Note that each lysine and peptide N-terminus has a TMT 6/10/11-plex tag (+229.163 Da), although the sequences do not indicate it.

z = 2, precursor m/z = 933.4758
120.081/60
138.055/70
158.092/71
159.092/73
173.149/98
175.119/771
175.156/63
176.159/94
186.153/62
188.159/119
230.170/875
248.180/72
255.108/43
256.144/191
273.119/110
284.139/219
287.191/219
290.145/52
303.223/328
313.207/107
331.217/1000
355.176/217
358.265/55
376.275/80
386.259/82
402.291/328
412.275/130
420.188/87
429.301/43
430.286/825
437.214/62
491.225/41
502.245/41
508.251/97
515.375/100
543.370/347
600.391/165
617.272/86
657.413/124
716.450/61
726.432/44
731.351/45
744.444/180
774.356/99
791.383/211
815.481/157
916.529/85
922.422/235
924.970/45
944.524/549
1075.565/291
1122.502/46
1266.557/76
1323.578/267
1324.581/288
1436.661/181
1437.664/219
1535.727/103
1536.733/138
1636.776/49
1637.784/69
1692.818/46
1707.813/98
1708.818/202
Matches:
* TVLGGSAEMPWAFDR (99%)
Modifications: only the fixed ones | Calculated mass: 1864.9345 Da | Share of listed intensity explained: 85% | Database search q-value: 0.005 | Peptide ends: one end was not made by the enzyme | Order taken from the database: P10-W11
Explained peaks:
ion	m/z
imm(F)	120.081
y1-NH3	158.092
imm(W)	159.092
y1	175.119
cleaved tag	230.170
int(PW-CO)	256.144
y2-NH3	273.119
int(PW)	284.139
y2	290.145
a1	303.223
b1	331.217
int(PWA)	355.176
a2	402.291
b2-H2O	412.275
y3-NH3	420.188
b2	430.286
y3	437.214
y4-NH3	491.225
int(PWAF)	502.245
y4	508.251
a3	515.375
b3	543.370
b4	600.391
int(PWAFD)	617.272
b5	657.413
a6	716.450
b6-H2O	726.432
b6	744.444
y6-NH3	774.356
y6	791.383
b7	815.481
a8	916.529
y7	922.422
b8	944.524
b9	1075.565
y9	1122.502
y11	1266.557
y12	1323.578
y12 13C	1324.581
y13	1436.661
y13 13C	1437.664
y14	1535.727
y14 13C	1536.733

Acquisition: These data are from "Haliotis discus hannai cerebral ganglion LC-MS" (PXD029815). The biological source of the sample is Haliotis discus hannai. Recorded for this sample: run type: fraction series; material: cerebral ganglion; time of day: 00:00 (group D) and 12:00 (group L) mixed in TMT set. Digestion protease: trypsin. The mass spectrometer used was LTQ FT, with HCD as the fragmentation method.